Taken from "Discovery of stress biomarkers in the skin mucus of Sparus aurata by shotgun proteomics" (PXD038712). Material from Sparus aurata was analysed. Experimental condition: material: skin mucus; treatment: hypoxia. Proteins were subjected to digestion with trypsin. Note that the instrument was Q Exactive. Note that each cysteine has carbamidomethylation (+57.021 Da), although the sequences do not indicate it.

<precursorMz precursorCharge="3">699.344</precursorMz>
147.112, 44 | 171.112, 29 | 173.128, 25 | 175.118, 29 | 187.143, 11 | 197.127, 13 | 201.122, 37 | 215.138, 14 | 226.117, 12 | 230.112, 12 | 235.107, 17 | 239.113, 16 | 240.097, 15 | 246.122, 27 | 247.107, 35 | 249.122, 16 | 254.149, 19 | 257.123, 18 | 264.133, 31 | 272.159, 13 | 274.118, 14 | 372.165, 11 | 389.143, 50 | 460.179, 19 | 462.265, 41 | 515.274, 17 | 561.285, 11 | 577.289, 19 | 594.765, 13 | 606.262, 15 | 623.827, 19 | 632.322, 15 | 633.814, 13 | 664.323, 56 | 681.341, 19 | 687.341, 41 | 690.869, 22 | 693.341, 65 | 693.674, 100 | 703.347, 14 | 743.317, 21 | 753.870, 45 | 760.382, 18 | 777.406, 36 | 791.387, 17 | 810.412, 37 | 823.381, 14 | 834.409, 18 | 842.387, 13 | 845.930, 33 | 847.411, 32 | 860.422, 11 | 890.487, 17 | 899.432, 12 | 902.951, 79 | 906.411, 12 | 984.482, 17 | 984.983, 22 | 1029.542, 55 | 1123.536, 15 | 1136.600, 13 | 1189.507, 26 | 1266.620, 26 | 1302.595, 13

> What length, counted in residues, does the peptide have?
Peptide length = 18 residues.

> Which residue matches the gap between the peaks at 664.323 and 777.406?
The gap amounts to 113.083; the matching residue is leucine or isoleucine (L/I) at residue mass 113.084.

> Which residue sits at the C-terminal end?
Arginine, symbol R.

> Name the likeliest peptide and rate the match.
* QYNALTERDDILSDVTSR (prob. 99%)

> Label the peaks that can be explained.
y1	175.118
y4	462.265
y5	577.289
y6	664.323
y7	777.406
y8	890.487
y12^2	703.347
y13^2	753.870
y14^2	810.412
y15^2	845.930
y16^2	902.951
y17^2	984.482
b2-H2O	274.118
b3-NH3	389.143
b4-NH3	460.179
b10-NH3	1189.507
b10-H2O^2	594.765
b11-NH3	1302.595
a2	264.133
precursor-H2O^3	693.341
precursor-NH3^3	693.674
int. LS-CO	173.128
int. LT-CO	187.143
int. LT-H2O	197.127
int. LS	201.122
int. LT	215.138
y17^2 M+1	984.983
Probable second peptide in the scan: GITVSLGHSVANLSQAEDAVK [z=3] - y1 147.112, b2 171.112, b3 272.159, y5 561.285, y6 632.322, y7 760.382, y8 847.411, b12 1136.600